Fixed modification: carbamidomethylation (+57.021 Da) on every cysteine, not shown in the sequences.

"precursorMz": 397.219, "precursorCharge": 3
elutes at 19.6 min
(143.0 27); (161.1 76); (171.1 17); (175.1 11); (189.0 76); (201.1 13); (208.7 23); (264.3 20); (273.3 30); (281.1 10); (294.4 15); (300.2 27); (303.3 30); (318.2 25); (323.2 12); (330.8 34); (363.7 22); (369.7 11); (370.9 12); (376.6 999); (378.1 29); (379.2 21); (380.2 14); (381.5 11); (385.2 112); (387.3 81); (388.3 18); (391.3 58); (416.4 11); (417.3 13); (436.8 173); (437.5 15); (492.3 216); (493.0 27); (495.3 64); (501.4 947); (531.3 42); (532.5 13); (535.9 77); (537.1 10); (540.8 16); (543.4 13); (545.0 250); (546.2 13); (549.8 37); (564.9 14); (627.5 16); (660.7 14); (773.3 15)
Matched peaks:
303.3 y2 +KR
208.7 y3++ +I
273.3 y4++ +E
330.8 y5++ +D
387.3 y6++ +L
436.8 y7++ +V
501.4 y8++ +E
545.0 y9++ +S
363.7 y9+++
189.0 b2 +TS
318.2 b3 +E
492.3 y8-H2O++
535.9 y9-H2O++
300.2 b3-H2O
161.1 a2
391.3 p-H2O+++
Peptide call: TSEVLDEIKR
Certainty: 0.99
Cleavages seen: 8 of 9
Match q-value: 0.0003
Observed mass: 1188.635 Da

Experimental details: Species listed for the study: Acetobacterium wieringae and Anaerotignum neopropionicum DSM 3847. The sample: strain: Acetobacterium wieringae strain JM + Anaerotignum neopropionicum DSM 3847; material: cell pellet; treatment: carbon monoxide with 20 mM acetate; medium: basal medium with 1 mM formate, 0.1 g/L yeast extract, 20 mM acetate, CO/N2/CO2 (50:30:20) headspace; time: day 4; extract: SDS lysate, in-gel trypsin digest; fraction: gel slice 1. Proteins were cut into peptides with trypsin. Instrument and fragmentation method: LTQ Orbitrap, CID. Low-resolution MS/MS; allow 0.5 m/z on fragment masses.